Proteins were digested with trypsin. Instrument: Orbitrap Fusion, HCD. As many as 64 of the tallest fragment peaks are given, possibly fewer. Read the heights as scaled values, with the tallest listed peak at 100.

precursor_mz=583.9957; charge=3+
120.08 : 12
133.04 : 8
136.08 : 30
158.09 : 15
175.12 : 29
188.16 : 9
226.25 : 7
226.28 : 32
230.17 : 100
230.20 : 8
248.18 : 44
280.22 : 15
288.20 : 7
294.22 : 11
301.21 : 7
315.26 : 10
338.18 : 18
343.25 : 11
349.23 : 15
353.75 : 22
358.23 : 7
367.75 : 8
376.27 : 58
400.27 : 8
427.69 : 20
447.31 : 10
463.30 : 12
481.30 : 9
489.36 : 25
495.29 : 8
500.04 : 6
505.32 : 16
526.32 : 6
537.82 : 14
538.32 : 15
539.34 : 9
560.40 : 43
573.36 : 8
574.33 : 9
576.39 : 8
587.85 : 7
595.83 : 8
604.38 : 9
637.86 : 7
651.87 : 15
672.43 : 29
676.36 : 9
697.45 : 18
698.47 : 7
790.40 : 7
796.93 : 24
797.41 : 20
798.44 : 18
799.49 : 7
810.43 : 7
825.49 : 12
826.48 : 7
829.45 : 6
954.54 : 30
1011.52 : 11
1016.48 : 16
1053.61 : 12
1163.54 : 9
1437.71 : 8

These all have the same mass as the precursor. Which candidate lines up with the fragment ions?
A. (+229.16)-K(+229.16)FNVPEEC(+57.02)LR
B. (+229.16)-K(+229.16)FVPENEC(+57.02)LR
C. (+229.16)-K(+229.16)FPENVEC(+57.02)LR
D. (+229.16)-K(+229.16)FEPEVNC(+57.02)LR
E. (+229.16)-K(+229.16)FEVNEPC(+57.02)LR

Chosen: C ((+229.16)-K(+229.16)FPENVEC(+57.02)LR).

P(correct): 0.99
Peak assignments:
175.12 → y1
288.20 → y2
676.36 → y5
790.40 → y6
1016.48 → y8
1163.54 → y9
294.22 → b1^2+
367.75 → b2^2+
537.82 → b5^2+
651.87 → b7^2+
158.09 → y1-NH3
120.08 → immonium F
133.04 → immonium C(cam)
230.17 → intact tag
538.32 → b5^2+ iso1